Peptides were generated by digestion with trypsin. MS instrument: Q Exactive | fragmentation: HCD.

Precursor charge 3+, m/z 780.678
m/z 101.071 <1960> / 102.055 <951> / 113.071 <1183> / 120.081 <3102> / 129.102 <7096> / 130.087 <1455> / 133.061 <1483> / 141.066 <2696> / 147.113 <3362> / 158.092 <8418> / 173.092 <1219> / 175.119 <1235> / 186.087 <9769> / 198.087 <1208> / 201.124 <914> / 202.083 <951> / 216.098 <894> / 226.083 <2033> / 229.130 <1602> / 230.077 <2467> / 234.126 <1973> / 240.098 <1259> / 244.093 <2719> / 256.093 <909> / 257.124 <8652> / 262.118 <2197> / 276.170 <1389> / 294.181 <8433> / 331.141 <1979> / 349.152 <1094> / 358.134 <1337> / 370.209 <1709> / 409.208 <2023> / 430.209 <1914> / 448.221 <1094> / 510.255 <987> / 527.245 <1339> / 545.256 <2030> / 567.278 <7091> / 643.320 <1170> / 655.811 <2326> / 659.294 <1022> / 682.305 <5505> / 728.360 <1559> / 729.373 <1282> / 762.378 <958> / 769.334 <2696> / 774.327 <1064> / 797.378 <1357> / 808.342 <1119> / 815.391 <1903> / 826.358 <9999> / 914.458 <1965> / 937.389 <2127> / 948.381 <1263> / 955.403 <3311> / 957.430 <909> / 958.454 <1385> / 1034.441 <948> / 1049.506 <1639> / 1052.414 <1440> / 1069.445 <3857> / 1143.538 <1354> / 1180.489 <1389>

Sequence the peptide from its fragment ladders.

Precursor neutral mass is 2339.012 Da (m/z 780.678, charge state 3+).

Start at 19.018 (water plus a proton) and follow the y series from the C-terminus:
y1 147.113: +128.095 = K
y2 294.181: +147.068 = F
y3 409.208: +115.027 = D
y4 510.255: +101.047 = T
y5 567.278: +57.023 = G
y6 682.305: +115.027 = maybe D
y7 769.334: +87.029 = S
y8 826.358: +57.024 = G
y9 955.403: +129.045 = E
y10 1069.445: +114.042 = N
Last y ion to whole peptide (MH+): 1270.57 = a gap that this step does not resolve

For the b series, read from the N-terminus and start from a proton (1.007):
b2 186.087: +185.080 = maybe A + N, or G + Q; order not shown
b3 257.124: +71.037 = A
b4 370.209: +113.085 = L/I
b 728.360: +358.151 = a gap that this step does not resolve
b 815.391: +87.031 = S
b 914.458: +99.067 = V
b 1143.538: +229.080 = maybe D + N; order not shown

Given the precursor mass, the b ion at 1143.538 and the y ion at 1069.445 break bonds that are 128.04 apart: Q

So far the sequence reads <185.080>AL<358.151>SV<229.080>QNEGS<115.027>GTDFK, with masses in place of the unread parts. Mass does not tell L from I, so L stands for either.

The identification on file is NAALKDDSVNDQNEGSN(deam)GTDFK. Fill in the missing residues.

NA weighs 185.080, for the gap of 185.080.
KDD weighs 358.149, for the gap of 358.151.
ND weighs 229.070, for the gap of 229.080.
N(deam) weighs 115.027, for the gap of 115.027.
The whole peptide comes to 2339.015 Da, against 2339.012 measured.

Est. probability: 99%
Identified fragments: y1 (147.113), y2 (294.181), y3 (409.208), y4 (510.255), y5 (567.278), y6 (682.305), y7 (769.334), y8 (826.358), y9 (955.403), y10 (1069.445), b2 (186.087), b3 (257.124), b4 (370.209), b7 (728.360), b8 (815.391), b9 (914.458), b11 (1143.538), y1-H2O (129.102), y1-NH3 (130.087), y2-H2O (276.170), y8-H2O (808.342), y9-H2O (937.389), y10-NH3 (1052.414), b3-NH3 (240.098), b8-H2O (797.378), a2 (158.092), a3 (229.130), internal-ND-CO (202.083), internal-DQ-CO (216.098), internal-ND (230.077), internal-DQ (244.093), internal-NDQ (358.134), imm(Q) (101.071), imm(E) (102.055), imm(F) (120.081)